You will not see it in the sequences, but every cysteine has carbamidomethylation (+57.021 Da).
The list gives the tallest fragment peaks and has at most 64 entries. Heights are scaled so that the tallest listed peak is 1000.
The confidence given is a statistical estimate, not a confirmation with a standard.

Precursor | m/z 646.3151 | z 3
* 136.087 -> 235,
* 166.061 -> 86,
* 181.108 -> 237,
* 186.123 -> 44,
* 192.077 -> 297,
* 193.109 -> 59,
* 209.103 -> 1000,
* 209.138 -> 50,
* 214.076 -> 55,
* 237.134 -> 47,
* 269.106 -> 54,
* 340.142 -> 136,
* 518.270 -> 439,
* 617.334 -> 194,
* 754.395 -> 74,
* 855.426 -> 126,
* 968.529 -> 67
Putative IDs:
1. AHMEEDAGKLTHVGGATGR	90%
PTMs: none
Elemental formula: C79H129N27O28S
Calculated monoisotopic mass: 1935.9221 Da
Precursor error: +0.7 ppm
Measured neutral mass: 1935.923 Da
Fragment assignments:
209.103  b2
518.270  y6
181.108  a2
617.334  y7
340.142  b3
754.395  y8
968.529  y10
269.106  int HM
209.138  int HV-CO
237.134  int HV
186.123  int GK

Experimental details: For digestion, trypsin was used. Measurements were performed with Q Exactive HF as the instrument.